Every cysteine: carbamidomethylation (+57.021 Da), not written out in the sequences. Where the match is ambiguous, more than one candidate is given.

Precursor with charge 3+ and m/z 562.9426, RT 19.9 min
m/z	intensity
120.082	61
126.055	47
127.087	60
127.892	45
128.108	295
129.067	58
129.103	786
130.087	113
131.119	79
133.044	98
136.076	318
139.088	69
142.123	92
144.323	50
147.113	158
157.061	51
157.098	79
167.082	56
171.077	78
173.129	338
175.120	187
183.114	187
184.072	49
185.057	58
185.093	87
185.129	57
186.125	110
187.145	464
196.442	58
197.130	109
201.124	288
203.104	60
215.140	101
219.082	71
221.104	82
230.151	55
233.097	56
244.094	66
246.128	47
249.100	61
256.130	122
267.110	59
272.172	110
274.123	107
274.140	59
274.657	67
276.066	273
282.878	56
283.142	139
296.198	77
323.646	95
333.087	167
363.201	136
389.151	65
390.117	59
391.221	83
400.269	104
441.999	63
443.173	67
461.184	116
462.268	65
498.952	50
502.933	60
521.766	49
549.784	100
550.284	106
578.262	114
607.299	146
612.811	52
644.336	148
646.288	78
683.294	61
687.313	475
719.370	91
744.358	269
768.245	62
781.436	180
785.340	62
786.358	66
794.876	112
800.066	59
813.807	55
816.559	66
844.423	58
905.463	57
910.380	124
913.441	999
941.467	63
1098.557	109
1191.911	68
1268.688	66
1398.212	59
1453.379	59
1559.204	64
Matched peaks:
147.113	y1
400.269	y3
644.336	y5
913.441	y8
1098.557	y10
549.784	y10++
607.299	y11++
687.313	y12++
201.124	b2
646.288	b6
129.103	y1-H2O
130.087	y1-NH3
183.114	b2-H2O
296.198	b3-H2O
578.262	b11-NH3++
173.129	a2
333.087	internal CDG
389.151	internal ICD
461.184	internal CDGK
133.044	Imm-C(cam)
550.284	y10++ 13C
Proposed peptide: VTICDGKPGDEDRPK (prob. 99%)
Modified residues: only the fixed ones | Monoisotopic mass: 1685.8043 Da | Matched intensity: 42% | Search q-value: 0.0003

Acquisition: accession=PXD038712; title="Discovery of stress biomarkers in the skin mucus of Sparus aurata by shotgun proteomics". Sample organism: Sparus aurata. Sample details: material: skin mucus; treatment: hypoxia. Digest: trypsin. The instrument in this experiment was Q Exactive.